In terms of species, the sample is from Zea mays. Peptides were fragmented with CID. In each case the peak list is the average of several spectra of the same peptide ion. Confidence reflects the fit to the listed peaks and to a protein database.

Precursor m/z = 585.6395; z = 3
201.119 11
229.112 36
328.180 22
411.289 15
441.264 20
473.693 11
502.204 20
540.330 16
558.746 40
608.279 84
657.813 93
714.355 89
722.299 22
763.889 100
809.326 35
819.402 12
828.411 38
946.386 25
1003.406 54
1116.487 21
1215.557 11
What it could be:
#1 VEVLVVIGHSC[Carbamidomethyl]C[Carbamidomethyl]GGIR, 0.99
Molecular formula: C74H127N23O22S2 | Calculated monoisotopic mass: 1753.8967 Da | Explained intensity: 100% | Bond coverage: 10 of 15 | Stretches of unproven order: C11-R16
Interpreted peaks:
763.889  y14^2+
657.813  y12^2+
714.355  y13^2+
608.279  y11^2+
1003.406  y9
558.746  y10^2+
828.411  y15^2+
229.112  b2
809.326  y7
946.386  y8
722.299  y6
328.180  b3
1116.487  y10
502.204  y9^2+
441.264  b4
540.330  b5
411.289  VLVV internal
819.402  y15-18^2+
473.693  y8^2+
201.119  a2
1215.557  y11